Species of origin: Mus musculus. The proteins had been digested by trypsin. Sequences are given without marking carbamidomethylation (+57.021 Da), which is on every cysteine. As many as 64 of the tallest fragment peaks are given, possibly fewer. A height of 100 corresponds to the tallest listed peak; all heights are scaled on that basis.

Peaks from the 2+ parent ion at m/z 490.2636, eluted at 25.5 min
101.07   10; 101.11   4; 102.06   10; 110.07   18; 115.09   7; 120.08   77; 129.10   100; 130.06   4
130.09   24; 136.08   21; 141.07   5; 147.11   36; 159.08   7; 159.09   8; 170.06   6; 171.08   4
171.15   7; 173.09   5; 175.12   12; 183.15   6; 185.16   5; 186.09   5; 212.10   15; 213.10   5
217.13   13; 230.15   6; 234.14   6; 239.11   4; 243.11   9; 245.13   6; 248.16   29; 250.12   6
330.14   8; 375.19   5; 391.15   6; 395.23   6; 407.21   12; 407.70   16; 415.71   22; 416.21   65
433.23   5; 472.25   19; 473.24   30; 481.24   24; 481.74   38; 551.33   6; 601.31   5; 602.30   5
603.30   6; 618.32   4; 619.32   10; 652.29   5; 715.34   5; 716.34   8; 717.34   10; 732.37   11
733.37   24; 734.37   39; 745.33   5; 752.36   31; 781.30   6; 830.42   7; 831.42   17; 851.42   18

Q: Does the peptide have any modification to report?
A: Negative.

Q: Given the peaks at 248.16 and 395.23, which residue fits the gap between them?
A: The separation is 147.07, consistent with phenylalanine (F) at residue mass 147.07.

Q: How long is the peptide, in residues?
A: Peptide length = 9 residues.

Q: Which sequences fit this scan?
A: KVGNGEFTK
Probability correct: 99%

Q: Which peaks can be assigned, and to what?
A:
mz,ion
147.11,y1
248.16,y2
395.23,y3
752.36,y7
851.42,y8
732.37,b7
129.10,y1-H2O
130.09,y1-NH3
230.15,y2-H2O
715.34,b7-NH3
101.11,a1
102.06,E immonium
120.08,F immonium

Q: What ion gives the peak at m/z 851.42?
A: Identity of m/z 851.42: y8 - the last 8 residues (VGNGEFTK), charge 1+.